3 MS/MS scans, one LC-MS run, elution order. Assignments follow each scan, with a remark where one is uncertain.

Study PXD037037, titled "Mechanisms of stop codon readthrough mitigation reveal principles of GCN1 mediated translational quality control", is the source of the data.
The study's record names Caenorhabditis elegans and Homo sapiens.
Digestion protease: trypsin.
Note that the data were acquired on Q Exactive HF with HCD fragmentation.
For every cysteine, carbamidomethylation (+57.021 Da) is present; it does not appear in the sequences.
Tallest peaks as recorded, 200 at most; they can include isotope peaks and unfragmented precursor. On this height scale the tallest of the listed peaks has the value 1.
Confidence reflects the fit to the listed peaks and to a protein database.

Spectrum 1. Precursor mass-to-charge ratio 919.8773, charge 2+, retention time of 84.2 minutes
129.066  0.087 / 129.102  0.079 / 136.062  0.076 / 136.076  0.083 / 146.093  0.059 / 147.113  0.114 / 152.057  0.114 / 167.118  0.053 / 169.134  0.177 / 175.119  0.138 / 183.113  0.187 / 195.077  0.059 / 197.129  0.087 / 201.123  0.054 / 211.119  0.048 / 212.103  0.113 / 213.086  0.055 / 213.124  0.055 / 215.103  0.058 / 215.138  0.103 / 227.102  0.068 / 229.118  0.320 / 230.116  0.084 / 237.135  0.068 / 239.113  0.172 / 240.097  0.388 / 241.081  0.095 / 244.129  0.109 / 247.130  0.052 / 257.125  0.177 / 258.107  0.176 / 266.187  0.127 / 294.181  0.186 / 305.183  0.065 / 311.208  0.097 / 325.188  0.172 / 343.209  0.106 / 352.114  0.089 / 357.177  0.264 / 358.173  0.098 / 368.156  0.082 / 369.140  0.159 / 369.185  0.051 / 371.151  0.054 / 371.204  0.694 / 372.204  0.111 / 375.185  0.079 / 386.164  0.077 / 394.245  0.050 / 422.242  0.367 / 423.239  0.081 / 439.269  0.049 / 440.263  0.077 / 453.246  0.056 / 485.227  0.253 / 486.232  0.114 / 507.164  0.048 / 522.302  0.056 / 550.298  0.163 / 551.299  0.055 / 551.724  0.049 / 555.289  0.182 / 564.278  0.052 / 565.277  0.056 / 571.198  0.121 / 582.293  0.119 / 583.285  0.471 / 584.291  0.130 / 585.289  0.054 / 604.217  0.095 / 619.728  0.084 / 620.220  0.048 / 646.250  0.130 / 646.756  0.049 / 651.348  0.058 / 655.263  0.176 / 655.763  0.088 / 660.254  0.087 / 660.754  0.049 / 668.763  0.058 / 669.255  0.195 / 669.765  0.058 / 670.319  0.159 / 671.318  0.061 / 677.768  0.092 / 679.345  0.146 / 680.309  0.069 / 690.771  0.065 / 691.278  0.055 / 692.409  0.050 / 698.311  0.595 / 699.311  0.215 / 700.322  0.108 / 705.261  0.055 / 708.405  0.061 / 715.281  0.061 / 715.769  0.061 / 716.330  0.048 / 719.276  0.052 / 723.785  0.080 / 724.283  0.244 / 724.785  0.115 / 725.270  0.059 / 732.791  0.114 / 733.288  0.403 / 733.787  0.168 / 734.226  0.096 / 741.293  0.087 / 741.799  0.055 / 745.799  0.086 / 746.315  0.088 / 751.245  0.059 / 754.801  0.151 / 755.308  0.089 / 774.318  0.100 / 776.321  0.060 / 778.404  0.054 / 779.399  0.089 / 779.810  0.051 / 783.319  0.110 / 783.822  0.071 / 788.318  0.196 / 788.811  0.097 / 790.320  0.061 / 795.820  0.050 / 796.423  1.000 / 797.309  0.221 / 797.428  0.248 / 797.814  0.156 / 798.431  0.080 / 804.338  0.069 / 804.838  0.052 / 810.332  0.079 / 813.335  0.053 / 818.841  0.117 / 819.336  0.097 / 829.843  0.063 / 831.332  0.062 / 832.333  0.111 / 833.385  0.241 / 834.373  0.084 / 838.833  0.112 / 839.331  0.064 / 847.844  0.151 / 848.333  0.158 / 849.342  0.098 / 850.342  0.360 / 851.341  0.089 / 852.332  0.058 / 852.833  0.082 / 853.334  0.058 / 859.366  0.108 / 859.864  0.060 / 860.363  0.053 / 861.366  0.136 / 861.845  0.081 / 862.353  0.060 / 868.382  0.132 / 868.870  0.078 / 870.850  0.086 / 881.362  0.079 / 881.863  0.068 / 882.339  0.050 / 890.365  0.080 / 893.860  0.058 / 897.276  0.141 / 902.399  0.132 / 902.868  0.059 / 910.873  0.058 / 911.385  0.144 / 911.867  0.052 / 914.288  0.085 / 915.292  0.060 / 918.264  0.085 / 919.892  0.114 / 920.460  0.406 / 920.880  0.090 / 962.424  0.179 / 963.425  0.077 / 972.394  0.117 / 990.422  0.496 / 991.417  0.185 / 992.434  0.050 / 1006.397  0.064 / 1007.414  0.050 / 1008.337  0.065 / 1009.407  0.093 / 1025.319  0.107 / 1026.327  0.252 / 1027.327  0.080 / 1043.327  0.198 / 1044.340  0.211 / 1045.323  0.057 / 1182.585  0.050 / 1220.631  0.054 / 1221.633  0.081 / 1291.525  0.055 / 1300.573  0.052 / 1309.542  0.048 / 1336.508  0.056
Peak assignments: no assignments
Candidate: unassigned
Measured neutral mass: 1837.740 Da

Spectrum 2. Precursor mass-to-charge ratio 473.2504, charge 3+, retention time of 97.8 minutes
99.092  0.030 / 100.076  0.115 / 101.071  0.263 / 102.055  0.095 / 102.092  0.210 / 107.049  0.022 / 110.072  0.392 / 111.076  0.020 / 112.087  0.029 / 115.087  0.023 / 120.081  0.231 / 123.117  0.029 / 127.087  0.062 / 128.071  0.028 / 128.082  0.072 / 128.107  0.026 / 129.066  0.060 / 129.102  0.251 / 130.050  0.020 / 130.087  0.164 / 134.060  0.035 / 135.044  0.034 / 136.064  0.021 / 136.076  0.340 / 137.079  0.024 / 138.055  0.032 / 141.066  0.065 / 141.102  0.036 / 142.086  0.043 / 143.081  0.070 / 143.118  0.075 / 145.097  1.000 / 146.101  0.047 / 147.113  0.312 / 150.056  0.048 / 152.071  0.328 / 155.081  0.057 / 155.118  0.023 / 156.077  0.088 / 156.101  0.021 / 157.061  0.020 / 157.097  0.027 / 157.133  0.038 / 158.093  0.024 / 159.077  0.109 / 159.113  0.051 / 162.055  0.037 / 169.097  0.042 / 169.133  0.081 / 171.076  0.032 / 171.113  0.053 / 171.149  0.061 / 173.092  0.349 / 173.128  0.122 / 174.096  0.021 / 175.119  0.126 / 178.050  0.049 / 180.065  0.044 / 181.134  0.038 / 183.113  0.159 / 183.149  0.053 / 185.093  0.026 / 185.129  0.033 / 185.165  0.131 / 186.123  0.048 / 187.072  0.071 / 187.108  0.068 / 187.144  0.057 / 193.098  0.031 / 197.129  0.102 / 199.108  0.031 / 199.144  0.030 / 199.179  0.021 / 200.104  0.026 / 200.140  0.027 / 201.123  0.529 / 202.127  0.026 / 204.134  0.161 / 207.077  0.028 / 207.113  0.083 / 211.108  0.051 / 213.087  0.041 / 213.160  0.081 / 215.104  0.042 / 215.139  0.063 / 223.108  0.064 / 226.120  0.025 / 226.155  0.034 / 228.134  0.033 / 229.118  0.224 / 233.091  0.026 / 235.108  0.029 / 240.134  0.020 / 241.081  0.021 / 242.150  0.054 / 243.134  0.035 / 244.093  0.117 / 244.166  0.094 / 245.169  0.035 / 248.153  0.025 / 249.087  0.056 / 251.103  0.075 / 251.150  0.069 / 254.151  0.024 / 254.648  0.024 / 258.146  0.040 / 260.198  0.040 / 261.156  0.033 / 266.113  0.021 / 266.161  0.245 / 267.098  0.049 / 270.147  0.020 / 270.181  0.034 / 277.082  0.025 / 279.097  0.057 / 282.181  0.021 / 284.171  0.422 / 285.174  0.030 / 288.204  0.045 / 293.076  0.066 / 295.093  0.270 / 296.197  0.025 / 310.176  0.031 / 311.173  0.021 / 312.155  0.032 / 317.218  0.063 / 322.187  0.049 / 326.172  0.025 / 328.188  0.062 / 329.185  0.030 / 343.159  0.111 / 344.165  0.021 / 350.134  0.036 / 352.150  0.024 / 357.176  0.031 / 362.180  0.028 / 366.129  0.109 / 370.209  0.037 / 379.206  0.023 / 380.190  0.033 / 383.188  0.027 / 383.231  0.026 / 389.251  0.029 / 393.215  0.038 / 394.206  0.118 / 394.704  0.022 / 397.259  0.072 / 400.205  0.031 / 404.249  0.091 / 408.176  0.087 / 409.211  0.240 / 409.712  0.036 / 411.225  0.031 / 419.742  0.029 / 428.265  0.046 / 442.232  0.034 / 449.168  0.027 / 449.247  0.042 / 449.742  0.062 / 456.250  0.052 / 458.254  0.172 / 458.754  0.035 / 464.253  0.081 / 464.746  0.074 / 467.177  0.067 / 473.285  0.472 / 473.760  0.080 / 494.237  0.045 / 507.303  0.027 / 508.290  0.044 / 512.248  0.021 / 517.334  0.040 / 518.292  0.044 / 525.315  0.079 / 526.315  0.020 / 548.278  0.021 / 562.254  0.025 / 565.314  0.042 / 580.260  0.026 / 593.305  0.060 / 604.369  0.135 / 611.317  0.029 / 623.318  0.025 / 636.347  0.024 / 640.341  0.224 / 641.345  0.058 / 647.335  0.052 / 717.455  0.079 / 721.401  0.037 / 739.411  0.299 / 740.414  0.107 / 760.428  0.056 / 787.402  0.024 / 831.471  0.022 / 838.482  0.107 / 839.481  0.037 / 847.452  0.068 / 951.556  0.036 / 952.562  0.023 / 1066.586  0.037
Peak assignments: no assignments
Candidate: unknown
Measured neutral mass: 1416.729 Da

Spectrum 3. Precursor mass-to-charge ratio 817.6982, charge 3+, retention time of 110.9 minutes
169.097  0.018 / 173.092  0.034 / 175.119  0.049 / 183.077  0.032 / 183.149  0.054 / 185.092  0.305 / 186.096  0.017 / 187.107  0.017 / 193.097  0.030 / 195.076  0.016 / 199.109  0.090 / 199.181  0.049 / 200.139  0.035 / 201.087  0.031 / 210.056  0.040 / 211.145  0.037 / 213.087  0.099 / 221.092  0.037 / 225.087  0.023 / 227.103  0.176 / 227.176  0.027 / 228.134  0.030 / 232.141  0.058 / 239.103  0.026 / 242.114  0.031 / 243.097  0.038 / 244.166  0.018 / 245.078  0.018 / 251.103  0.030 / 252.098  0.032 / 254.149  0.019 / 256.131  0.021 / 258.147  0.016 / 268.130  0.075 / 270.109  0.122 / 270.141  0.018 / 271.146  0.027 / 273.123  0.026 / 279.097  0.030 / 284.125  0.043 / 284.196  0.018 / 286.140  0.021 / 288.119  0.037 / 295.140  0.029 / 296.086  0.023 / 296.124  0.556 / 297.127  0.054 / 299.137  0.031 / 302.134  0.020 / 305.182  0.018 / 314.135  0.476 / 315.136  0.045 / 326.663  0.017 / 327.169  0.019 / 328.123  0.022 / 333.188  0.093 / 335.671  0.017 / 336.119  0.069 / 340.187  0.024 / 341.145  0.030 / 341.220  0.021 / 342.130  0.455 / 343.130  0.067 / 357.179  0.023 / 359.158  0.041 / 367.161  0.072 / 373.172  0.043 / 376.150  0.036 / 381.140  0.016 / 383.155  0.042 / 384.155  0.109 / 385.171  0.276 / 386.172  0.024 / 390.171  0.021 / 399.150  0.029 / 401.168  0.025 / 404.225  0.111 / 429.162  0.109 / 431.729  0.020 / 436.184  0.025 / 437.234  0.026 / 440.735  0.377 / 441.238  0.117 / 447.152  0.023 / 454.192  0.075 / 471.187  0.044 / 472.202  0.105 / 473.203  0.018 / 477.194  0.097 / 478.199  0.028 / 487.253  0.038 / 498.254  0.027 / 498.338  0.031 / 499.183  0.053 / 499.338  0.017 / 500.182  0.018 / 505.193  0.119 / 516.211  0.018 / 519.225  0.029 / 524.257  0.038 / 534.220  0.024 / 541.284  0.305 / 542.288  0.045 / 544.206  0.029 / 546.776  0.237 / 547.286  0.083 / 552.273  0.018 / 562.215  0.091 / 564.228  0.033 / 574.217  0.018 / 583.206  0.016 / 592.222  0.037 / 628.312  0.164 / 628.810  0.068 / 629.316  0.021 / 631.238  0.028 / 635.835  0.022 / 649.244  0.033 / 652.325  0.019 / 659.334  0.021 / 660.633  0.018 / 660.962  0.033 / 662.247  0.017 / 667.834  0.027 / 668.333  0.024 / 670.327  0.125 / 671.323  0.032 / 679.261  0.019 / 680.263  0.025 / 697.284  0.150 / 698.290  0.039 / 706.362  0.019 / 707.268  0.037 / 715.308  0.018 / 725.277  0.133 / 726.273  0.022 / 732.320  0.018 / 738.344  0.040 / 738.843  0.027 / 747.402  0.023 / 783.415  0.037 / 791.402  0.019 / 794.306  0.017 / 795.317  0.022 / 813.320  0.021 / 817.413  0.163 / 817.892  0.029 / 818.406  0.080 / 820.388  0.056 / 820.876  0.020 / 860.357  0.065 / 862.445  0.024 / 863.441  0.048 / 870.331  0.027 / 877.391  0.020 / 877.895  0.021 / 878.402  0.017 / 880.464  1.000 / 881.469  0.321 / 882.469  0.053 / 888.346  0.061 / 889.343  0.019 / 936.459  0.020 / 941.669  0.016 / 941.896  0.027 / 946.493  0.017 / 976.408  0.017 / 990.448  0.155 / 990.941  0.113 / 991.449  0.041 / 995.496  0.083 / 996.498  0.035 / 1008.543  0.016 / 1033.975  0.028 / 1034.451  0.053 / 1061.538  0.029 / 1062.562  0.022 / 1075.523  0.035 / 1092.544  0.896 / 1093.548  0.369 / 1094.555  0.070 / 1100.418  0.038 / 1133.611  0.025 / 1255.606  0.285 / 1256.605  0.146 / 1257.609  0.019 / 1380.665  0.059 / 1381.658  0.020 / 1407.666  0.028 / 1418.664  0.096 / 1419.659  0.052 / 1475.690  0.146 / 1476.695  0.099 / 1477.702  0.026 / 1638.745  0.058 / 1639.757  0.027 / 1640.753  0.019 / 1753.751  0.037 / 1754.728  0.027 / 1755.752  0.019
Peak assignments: no assignments
Candidate: no confident match
Measured neutral mass: 2450.073 Da